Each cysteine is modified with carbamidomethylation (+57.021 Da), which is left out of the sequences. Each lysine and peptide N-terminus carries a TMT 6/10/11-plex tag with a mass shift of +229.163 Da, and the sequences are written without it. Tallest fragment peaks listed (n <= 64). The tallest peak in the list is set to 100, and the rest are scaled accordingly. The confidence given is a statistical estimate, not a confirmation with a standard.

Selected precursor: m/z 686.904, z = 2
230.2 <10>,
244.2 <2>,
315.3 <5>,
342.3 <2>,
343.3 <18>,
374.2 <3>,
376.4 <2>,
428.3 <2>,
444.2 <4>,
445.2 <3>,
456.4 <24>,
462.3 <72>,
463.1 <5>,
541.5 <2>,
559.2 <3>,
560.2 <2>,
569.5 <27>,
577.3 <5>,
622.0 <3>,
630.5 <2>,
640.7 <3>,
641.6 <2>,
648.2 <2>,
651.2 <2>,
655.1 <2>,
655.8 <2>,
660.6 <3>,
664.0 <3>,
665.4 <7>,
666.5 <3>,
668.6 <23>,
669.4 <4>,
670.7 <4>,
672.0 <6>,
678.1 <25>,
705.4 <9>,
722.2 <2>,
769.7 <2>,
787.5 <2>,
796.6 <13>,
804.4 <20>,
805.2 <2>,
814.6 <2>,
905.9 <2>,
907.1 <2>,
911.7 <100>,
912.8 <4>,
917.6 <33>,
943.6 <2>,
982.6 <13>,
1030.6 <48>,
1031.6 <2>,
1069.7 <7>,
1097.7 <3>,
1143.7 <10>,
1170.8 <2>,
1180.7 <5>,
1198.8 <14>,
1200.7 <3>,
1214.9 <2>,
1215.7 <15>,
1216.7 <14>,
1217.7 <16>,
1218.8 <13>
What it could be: {"LLLVQDASER": "confident, 99%"}
Mods: only the fixed ones | Elemental formula: C57[13C]4H106N15[15N]O19 | Calculated monoisotopic mass: 1371.7925 Da | Share of listed intensity explained: 77% | Bonds covered: 9 of 9 | From protein: STARD3 N-terminal-like protein (Stard3nl, Q9DCI3) | Protein positions: 186-195 | Species: Mus musculus | Order not fixed by the main ion series: none
Explained peaks:
a1 315.3
b1 343.3
y3-NH3 374.2
y4-H2O 444.2
b2 456.4
y4 462.3
y4 iso1 463.1
a3 541.5
y5-H2O 559.2
b3 569.5
y5 577.3
a4 640.7
b4 668.6
b4 iso1 669.4
parent-H2O++ 678.1
y6 705.4
b5 796.6
y7 804.4
y7 iso1 805.2
b6 911.7
b6 iso1 912.8
y8 917.6
b7 982.6
y9 1030.6
y9 iso1 1031.6
b8 1069.7
b9-H2O 1180.7
b9 1198.8

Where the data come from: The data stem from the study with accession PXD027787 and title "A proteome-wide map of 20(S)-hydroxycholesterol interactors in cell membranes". Sample origin: Mus musculus. Experimental condition: strain: NIH3T3; material: cell lysate; extract: biotinylated 20(S)-hydroxycholesterol probe pulldown; method: TMT6plex labelling, real-time search. Peptides were produced with trypsin as the protease. Fragmentation was carried out by CID. The fragment scans are low resolution (about ±0.5 m/z).